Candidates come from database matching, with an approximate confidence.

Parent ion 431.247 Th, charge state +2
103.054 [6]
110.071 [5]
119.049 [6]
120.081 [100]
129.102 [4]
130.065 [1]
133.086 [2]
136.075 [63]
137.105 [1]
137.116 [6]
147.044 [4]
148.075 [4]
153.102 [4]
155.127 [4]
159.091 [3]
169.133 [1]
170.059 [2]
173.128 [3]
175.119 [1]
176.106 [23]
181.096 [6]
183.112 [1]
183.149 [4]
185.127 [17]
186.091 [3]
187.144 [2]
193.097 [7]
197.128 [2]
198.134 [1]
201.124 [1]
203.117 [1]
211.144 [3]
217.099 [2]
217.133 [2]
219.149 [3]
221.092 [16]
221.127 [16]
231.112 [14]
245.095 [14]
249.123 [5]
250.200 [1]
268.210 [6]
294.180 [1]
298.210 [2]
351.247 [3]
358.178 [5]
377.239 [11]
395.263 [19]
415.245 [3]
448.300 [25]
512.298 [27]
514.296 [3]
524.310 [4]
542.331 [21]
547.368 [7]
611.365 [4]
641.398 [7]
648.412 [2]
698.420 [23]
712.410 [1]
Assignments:
  120.081 immonium F
  136.075 immonium Y
  183.149 int(PL-CO)
  185.127 y1
  193.097 a2
  211.144 int(PL)
  221.092 b2
  298.210 y2
  395.263 y3
  542.331 y4
  641.398 y5
  698.420 y6
Hits:
* YGVFPLR(+10.01): very high
PTMs: a heavy SILAC label on R7; Molecular formula: C36[13C]6H62N6[15N]4O9; Matched intensity: 52%; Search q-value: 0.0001

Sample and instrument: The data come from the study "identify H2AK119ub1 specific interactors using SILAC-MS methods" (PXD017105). The origin of the sample is Homo sapiens. Experimental condition: strain: HEK293T; material: nuclear extract pull-down; extract: mononucleosome pull-down, in-gel digest; bait: H2AK119ub1 mononucleosome and unmodified H2A mononucleosome mixed. Peptides were generated by digestion with trypsin. Acquired on Q Exactive with HCD.